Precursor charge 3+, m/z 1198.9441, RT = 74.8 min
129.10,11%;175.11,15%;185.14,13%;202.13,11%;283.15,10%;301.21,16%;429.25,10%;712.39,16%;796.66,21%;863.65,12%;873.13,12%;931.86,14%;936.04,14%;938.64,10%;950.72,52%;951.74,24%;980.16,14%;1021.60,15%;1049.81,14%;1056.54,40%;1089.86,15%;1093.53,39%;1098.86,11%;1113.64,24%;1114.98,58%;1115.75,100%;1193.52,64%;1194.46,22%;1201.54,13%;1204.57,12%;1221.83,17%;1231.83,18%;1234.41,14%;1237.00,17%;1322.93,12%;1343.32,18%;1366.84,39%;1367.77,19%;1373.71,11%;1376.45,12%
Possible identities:
* NSVQPSHLFIQDPTMPPNPAPNPLTQLEEARR	highly likely, 90%
PTMs: none; Chemical formula: C157H248N46O49S; Matched intensity: 51%; Neutral mass: 3593.810 Da
What each peak is:
129.10,11% [?];175.11,15% [y1];185.14,13% [b2-17];202.13,11% [b2];283.15,10% [b3-18];301.21,16% [b3];429.25,10% [b4];712.39,16% [y12^2];796.66,21% [y14^2];863.65,12% [b8];873.13,12% [?];931.86,14% [?];936.04,14% [?];938.64,10% [?];950.72,52% [y17^2];951.74,24% [?];980.16,14% [?];1021.60,15% [?];1049.81,14% [?];1056.54,40% [y28^3];1089.86,15% [?];1093.53,39% [?];1098.86,11% [?];1113.64,24% [?];1114.98,58% [y20^2];1115.75,100% [y9];1193.52,64% [?];1194.46,22% [?];1201.54,13% [?];1204.57,12% [?];1221.83,17% [?];1231.83,18% [b23-18^2];1234.41,14% [?];1237.00,17% [y22^2];1322.93,12% [?];1343.32,18% [?];1366.84,39% [b12 or y24^2];1367.77,19% [?];1373.71,11% [?];1376.45,12% [?]

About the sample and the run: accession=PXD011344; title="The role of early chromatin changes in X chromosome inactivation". The specimen is from Mus musculus. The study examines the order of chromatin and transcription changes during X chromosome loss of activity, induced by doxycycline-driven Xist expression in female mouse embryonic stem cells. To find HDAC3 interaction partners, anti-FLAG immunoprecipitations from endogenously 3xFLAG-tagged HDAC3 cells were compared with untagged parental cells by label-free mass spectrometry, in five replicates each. Peptides were generated by digestion with trypsin. Measured on Orbitrap Fusion (HCD). MS2 resolution: low (0.5 m/z tolerance).